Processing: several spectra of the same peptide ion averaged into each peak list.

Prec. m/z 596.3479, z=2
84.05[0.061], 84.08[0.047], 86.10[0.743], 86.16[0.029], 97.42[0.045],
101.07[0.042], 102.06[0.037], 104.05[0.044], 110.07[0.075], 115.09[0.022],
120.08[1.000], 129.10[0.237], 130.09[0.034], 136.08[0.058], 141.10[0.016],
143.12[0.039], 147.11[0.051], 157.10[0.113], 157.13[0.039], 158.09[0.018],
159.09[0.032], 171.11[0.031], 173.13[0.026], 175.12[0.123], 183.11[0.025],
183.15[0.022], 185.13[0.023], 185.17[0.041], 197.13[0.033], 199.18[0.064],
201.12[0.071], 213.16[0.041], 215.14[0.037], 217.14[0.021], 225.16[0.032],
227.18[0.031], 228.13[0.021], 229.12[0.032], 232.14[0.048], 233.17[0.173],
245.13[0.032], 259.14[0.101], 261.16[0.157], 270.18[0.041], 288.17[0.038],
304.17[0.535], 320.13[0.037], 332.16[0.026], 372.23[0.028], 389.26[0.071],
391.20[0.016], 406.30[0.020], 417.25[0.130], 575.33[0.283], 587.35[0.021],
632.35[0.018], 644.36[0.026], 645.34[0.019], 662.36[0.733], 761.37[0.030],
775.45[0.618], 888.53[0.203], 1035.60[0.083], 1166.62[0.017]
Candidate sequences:
  GVFLISPFVGR, 99%
Mods: none; Molecular formula: C58H90N14O13; Residues whose order the peaks leave open: G1-V2, P7-V9
Fragment matches: 175.12 [y1] | 232.14 [y2] | 575.33 [y5] | 288.17 [y5 2+] | 662.36 [y6] | 775.45 [y7] | 888.53 [y8] | 1035.60 [y9] | 157.10 [b2] | 304.17 [b3] | 417.25 [b4] | 158.09 [y1-NH3] | 644.36 [y6-H2O] | 645.34 [y6-NH3] | 129.10 [a2] | 389.26 [a4] | 587.35 [parent-H2O 2+] | 173.13 [internal-IS-CO] | 183.11 [internal-IS-H2O] | 199.18 [internal-LI-CO] | 201.12 [internal-IS] | 217.14 [internal-PF-CO] | 227.18 [internal-LI] | 233.17 [internal-FL-CO] | 245.13 [internal-PF] | 261.16 [internal-FL] | 332.16 [internal-SPF] | 86.10 [imm(L/I)] | 120.08 [imm(F)]

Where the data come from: The sample originates from Escherichia coli. Dissociation method: HCD.